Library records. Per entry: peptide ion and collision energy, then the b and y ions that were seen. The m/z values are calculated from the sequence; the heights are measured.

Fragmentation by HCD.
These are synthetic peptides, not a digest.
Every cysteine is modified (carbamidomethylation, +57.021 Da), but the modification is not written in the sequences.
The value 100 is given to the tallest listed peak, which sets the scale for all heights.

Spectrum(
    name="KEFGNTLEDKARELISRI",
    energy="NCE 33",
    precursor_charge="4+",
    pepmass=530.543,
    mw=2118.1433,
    ms2={132.102: (2, "y1+"), 231.621: (1, "b4++"), 258.145: (2, "b2+"), 288.642: (1, "b5++"), 339.166: (2, "b6++"), 362.565: (1, "y9+++"), 375.235: (2, "y3+"), 400.907: (4, "y10+++"), 405.213: (2, "b3+"), 443.777: (1, "y7++"), 443.921: (2, "y11+++"), 462.235: (3, "b4+"), 463.909: (1, "b12+++"), 479.296: (8, "y8++"), 481.616: (4, "y12+++"), 488.319: (2, "y4+"), 506.923: (1, "b13+++"), 515.298: (3, "y13+++"), 543.343: (20, "y9++"), 553.313: (2, "y14+++"), 572.320: (5, "y15+++"), 576.278: (6, "b5+"), 600.857: (33, "y10++"), 621.343: (16, "y16+++"), 664.357: (6, "y17+++"), 665.378: (100, "y11++"), 677.325: (17, "b6+"), 721.920: (20, "y12++"), 730.446: (2, "y6+"), 772.444: (8, "y13++"), 790.409: (2, "b7+"), 829.465: (3, "y14++"), 857.976: (11, "y15++"), 931.510: (1, "y16++")}
)

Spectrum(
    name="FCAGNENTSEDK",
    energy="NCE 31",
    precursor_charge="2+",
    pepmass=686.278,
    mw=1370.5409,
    ms2={147.113: (5, "y1+"), 262.140: (9, "y2+"), 308.106: (44, "b2+"), 379.143: (9, "b3+"), 391.182: (3, "y3+"), 478.214: (14, "y4+"), 550.208: (4, "b5+"), 579.262: (8, "y5+"), 612.743: (21, "y11++"), 693.305: (13, "y6+"), 822.348: (11, "y7+"), 936.391: (12, "y8+"), 993.412: (51, "y9+"), 1064.449: (100, "y10+"), 1224.480: (7, "y11+")}
)

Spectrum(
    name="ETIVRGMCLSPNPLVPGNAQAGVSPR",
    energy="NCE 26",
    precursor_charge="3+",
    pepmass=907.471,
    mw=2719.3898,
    ms2={175.119: (2, "y1+"), 272.172: (3, "y2+"), 359.204: (4, "y3+"), 515.294: (2, "y5+"), 527.275: (36, "y11++"), 574.284: (3, "b10++"), 576.810: (4, "y12++"), 586.331: (2, "y6+"), 622.810: (2, "b11++"), 679.831: (13, "b12++"), 681.878: (6, "y14++"), 714.389: (4, "y7+"), 728.358: (11, "b13++"), 784.900: (10, "b14++"), 785.426: (9, "y8+"), 787.413: (5, "b7+"), 787.426: (5, "y16++"), 834.434: (6, "b15++"), 911.471: (1, "b17++"), 956.491: (4, "y10+"), 1053.544: (100, "y11+"), 1060.528: (7, "b9+"), 1061.530: (3, "y21++"), 1147.560: (20, "b10+"), 1152.612: (8, "y12+"), 1181.604: (2, "b23++"), 1358.656: (17, "b12+"), 1362.749: (2, "y14+"), 1568.792: (2, "b14+"), 1667.861: (8, "b15+")}
)

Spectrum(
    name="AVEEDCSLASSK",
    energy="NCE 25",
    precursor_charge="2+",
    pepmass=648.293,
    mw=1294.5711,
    ms2={147.113: (14, "y1+"), 171.113: (80, "b2+"), 234.145: (17, "y2+"), 300.155: (23, "b3+"), 321.177: (35, "y3+"), 392.214: (33, "y4+"), 429.198: (6, "b4+"), 434.197: (8, "y8++"), 505.298: (9, "y5+"), 563.240: (41, "y10++"), 592.330: (20, "y6+"), 612.774: (11, "y11++"), 752.361: (24, "y7+"), 867.388: (53, "y8+"), 996.430: (62, "y9+"), 1125.473: (100, "y10+")}
)

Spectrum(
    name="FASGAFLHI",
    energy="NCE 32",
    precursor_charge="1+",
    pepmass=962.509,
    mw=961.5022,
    ms2={219.113: (6, "b2+"), 269.161: (100, "y2+"), 306.145: (3, "b3+"), 363.166: (10, "b4+"), 382.245: (18, "y3+"), 434.203: (24, "b5+"), 529.313: (11, "y4+"), 581.272: (14, "b6+"), 657.372: (4, "y6+"), 694.356: (10, "b7+"), 744.404: (7, "y7+"), 831.415: (18, "b8+")}
)

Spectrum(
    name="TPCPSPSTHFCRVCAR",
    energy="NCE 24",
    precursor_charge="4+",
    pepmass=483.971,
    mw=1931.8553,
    ms2={175.119: (1, "y1+"), 199.108: (4, "b2+"), 359.138: (1, "b3+"), 369.176: (3, "y8+++"), 402.859: (1, "y9+++"), 406.187: (1, "y3+"), 411.197: (1, "y6++"), 464.220: (10, "y11+++"), 483.211: (2, "b9++"), 484.731: (100, "y7++"), 493.231: (6, "y12+++"), 525.582: (29, "y13+++"), 553.261: (6, "y8++"), 578.926: (24, "y14+++"), 603.785: (3, "y9++"), 647.301: (3, "y10++"), 695.827: (12, "y11++"), 739.343: (4, "y12++"), 787.869: (4, "y13++")}
)

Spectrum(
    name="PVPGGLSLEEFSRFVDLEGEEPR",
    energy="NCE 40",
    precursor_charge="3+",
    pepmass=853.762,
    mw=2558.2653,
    ms2={175.119: (53, "y1+"), 197.128: (32, "b2+"), 272.172: (100, "y2+"), 351.203: (4, "b4+"), 401.214: (9, "y3+"), 587.278: (25, "y5+"), 716.321: (6, "y6+"), 717.355: (5, "y12++"), 790.889: (9, "y13++"), 829.405: (42, "y7+"), 855.410: (10, "y14++"), 919.931: (15, "y15++"), 944.432: (8, "y8+"), 976.473: (9, "y16++"), 1019.989: (22, "y17++"), 1043.500: (6, "y9+"), 1076.531: (7, "y18++"), 1105.042: (10, "y19++"), 1133.553: (27, "y20++"), 1182.079: (33, "y21++"), 1190.569: (8, "y10+")}
)

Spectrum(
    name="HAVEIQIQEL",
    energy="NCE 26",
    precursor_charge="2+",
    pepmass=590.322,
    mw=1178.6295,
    ms2={132.102: (13, "y1+"), 209.103: (3, "b2+"), 261.145: (12, "y2+"), 275.653: (2, "b5++"), 308.172: (3, "b3+"), 339.682: (27, "b6++"), 389.203: (12, "y3+"), 396.224: (25, "b7++"), 437.214: (11, "b4+"), 460.253: (10, "b8++"), 502.287: (5, "y4+"), 524.775: (25, "b9++"), 550.298: (32, "b5+"), 630.346: (2, "y5+"), 678.357: (100, "b6+"), 791.441: (69, "b7+"), 919.500: (51, "b8+"), 1048.542: (13, "b9+")}
)

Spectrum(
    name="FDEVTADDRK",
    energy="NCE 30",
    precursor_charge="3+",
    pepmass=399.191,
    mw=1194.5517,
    ms2={147.113: (65, "y1+"), 263.103: (22, "b2+"), 303.214: (25, "y2+"), 353.180: (16, "y6++"), 392.145: (12, "b3+"), 402.714: (24, "y7++"), 418.241: (32, "y3+"), 524.749: (24, "y9++"), 533.268: (33, "y4+"), 604.305: (53, "y5+"), 705.353: (100, "y6+"), 804.421: (26, "y7+")}
)

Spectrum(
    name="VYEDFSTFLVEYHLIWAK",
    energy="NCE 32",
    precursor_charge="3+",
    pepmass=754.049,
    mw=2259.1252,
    ms2={147.113: (31, "y1+"), 218.150: (34, "y2+"), 263.139: (100, "b2+"), 384.232: (5, "y6++"), 404.229: (71, "y3+"), 507.209: (6, "b4+"), 517.313: (27, "y4+"), 579.819: (7, "y9++"), 630.397: (20, "y5+"), 636.361: (6, "y10++"), 709.895: (22, "y11++"), 760.419: (19, "y12++"), 767.456: (29, "y6+"), 803.935: (22, "y13++"), 877.469: (15, "y14++"), 930.520: (41, "y7+"), 934.983: (23, "y15++"), 999.504: (37, "y16++"), 1059.562: (75, "y8+"), 1081.036: (6, "y17++"), 1158.631: (81, "y9+"), 1271.715: (42, "y10+"), 1418.783: (25, "y11+")}
)

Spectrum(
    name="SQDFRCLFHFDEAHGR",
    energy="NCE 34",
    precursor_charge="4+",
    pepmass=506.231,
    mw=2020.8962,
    ms2={175.119: (31, "y1+"), 185.103: (30, "y3++"), 216.098: (31, "b2+"), 220.622: (25, "y4++"), 232.140: (46, "y2+"), 323.483: (16, "y8+++"), 331.125: (6, "b3+"), 342.657: (6, "y6++"), 369.199: (46, "y3+"), 397.666: (3, "b6++"), 416.191: (26, "y7++"), 440.236: (39, "y4+"), 484.720: (69, "y8++"), 485.215: (36, "b11+++"), 515.577: (4, "y12+++"), 558.255: (9, "y9++"), 564.600: (67, "y13+++"), 569.279: (51, "y5+"), 596.272: (7, "b9++"), 597.595: (7, "b14+++"), 602.943: (77, "y14+++"), 634.294: (9, "b5+"), 645.629: (17, "y15+++"), 684.306: (95, "y6+"), 694.812: (7, "y11++"), 727.320: (17, "b11++"), 791.841: (6, "b12++"), 794.325: (8, "b6+"), 831.374: (100, "y7+"), 907.409: (9, "b7+"), 968.433: (21, "y8+"), 1054.477: (12, "b8+")}
)

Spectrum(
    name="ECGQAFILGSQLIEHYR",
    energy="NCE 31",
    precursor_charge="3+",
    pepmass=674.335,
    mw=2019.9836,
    ms2={175.119: (19, "y1+"), 238.124: (2, "y3++"), 290.081: (28, "b2+"), 338.182: (21, "y2+"), 415.730: (2, "y6++"), 475.161: (6, "b4+"), 475.241: (33, "y3+"), 479.759: (3, "y7++"), 523.275: (11, "y8++"), 546.198: (4, "b5+"), 551.786: (64, "y9++"), 604.284: (64, "y4+"), 608.328: (83, "y10++"), 664.870: (55, "y11++"), 693.266: (7, "b6+"), 717.368: (61, "y5+"), 738.404: (56, "y12++"), 773.922: (56, "y13++"), 806.350: (4, "b7+"), 830.452: (48, "y6+"), 837.952: (4, "y14++"), 866.462: (34, "y15++"), 958.510: (22, "y7+"), 1045.542: (26, "y8+"), 1102.564: (100, "y9+"), 1215.648: (59, "y10+"), 1328.732: (11, "y11+")}
)

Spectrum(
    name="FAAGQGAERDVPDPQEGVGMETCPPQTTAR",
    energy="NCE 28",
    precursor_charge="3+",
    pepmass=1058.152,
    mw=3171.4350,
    ms2={175.119: (7, "y1+"), 219.113: (12, "b2+"), 246.156: (5, "y2+"), 290.150: (5, "b3+"), 337.185: (3, "y6++"), 347.204: (6, "y3+"), 385.711: (25, "y7++"), 448.251: (10, "y4+"), 673.363: (15, "y6+"), 724.337: (3, "y13++"), 770.416: (100, "y7+"), 834.884: (6, "b16++"), 863.395: (9, "b17++"), 912.929: (3, "b18++"), 929.925: (12, "y17++"), 930.446: (33, "y8+"), 941.440: (4, "b19++"), 987.438: (2, "y18++"), 1003.459: (22, "b10+"), 1031.494: (31, "y9+"), 1035.965: (7, "y19++"), 1102.528: (50, "b11+"), 1160.536: (27, "y10+"), 1285.584: (3, "y23++"), 1291.577: (14, "y11+"), 1314.607: (57, "b13+"), 1348.598: (48, "y12+"), 1349.613: (46, "y25++"), 1447.667: (5, "y13+"), 1477.672: (3, "y28++"), 1504.688: (12, "y14+"), 1539.719: (4, "b15+"), 1633.731: (6, "y15+"), 1668.761: (4, "b16+"), 1858.842: (6, "y17+")}
)

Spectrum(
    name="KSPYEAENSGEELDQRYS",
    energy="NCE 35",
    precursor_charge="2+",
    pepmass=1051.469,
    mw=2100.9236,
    ms2={216.134: (5, "b2+"), 269.113: (2, "y2+"), 313.187: (1, "b3+"), 425.214: (7, "y3+"), 476.250: (1, "b4+"), 553.273: (100, "y4+"), 605.293: (3, "b5+"), 668.300: (12, "y5+"), 676.330: (2, "b6+"), 781.384: (12, "y6+"), 805.373: (3, "b7+"), 910.427: (13, "y7+"), 917.416: (1, "b16++"), 919.416: (1, "b8+"), 943.906: (11, "y16++"), 1006.448: (1, "b9+"), 1039.469: (4, "y8+"), 1096.491: (18, "y9+"), 1183.523: (18, "y10+"), 1192.512: (2, "b11+"), 1297.566: (18, "y11+"), 1321.554: (1, "b12+"), 1426.608: (9, "y12+"), 1497.645: (9, "y13+"), 1626.688: (2, "y14+")}
)